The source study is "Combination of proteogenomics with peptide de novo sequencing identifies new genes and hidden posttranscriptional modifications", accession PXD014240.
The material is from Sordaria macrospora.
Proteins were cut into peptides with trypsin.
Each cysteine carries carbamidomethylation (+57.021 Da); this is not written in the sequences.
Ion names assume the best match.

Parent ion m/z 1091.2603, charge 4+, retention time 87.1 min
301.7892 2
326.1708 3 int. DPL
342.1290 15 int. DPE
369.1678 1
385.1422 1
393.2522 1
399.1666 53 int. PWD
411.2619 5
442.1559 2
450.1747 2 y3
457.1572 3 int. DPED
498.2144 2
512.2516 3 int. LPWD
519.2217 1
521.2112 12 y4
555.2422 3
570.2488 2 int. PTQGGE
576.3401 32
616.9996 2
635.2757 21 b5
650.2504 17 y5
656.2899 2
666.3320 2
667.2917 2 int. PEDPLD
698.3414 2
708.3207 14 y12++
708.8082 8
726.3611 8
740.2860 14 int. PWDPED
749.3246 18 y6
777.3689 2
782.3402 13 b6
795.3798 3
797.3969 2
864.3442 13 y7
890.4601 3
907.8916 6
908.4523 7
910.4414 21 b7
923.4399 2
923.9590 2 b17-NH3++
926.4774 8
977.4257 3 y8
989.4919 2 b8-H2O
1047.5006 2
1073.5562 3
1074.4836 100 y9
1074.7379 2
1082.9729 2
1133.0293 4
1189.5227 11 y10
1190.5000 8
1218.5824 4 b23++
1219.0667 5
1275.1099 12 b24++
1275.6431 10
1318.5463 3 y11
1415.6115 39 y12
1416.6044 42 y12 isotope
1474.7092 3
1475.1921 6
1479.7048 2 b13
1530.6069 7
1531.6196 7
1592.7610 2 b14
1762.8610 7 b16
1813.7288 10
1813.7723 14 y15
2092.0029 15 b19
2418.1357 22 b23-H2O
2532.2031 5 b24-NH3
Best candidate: AYREDFKPTQGGEIGITLN[Deamidated]GDATLPWDPEDPLDVEACDR
Conf.: moderate, 75%